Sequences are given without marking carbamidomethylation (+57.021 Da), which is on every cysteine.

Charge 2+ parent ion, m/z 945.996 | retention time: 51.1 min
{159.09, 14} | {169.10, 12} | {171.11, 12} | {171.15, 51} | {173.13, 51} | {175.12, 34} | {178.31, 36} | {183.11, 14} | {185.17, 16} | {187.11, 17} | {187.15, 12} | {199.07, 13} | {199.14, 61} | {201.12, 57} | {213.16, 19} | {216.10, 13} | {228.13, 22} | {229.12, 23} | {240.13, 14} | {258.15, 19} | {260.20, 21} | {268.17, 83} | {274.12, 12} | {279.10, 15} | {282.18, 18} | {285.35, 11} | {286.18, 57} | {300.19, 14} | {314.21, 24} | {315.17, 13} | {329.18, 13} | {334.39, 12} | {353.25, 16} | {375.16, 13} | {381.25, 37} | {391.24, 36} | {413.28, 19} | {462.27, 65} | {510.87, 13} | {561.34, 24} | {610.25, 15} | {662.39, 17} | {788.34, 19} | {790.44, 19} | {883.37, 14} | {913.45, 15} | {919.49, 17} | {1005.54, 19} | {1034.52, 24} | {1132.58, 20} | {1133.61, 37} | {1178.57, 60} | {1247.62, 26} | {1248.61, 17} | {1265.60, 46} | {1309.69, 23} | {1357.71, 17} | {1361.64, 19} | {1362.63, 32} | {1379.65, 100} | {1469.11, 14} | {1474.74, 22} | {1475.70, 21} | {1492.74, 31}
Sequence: VVSLLNSGSDEQTVAMLK [very high]
PTMs: none
Bond coverage: 14 of 17
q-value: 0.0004
Residues the ladder does not order: G8-S9, L17-K18
Peak assignments: [(169.10, "internal VS-H2O"), (171.11, "internal VA"), (171.15, "a2+"), (173.13, "internal SL-CO"), (183.11, "internal SL-H2O"), (187.11, "internal VS"), (199.14, "b2+"), (201.12, "internal SL"), (228.13, "internal LN"), (260.20, "y2+"), (268.17, "b3-H2O+"), (282.18, "internal VSL-H2O"), (286.18, "b3+"), (300.19, "internal VSL"), (314.21, "internal SLL"), (315.17, "internal LNS"), (381.25, "b4-H2O+"), (391.24, "y3+"), (413.28, "internal VSLL"), (462.27, "y4+"), (561.34, "y5+"), (662.39, "y6+"), (790.44, "y7+"), (919.49, "y8+"), (1034.52, "y9+"), (1178.57, "y11+"), (1265.60, "y12+"), (1361.64, "y13-H2O+"), (1362.63, "y13-NH3+"), (1379.65, "y13+"), (1475.70, "y14-NH3+"), (1492.74, "y14+")]

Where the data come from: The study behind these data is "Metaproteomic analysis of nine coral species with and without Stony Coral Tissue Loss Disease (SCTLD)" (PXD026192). Sample details: organism: Dichocoenia stokesii; material: coral nubbin (tissue with skeleton). The protease here was trypsin. Which instrument? Orbitrap Fusion Lumos.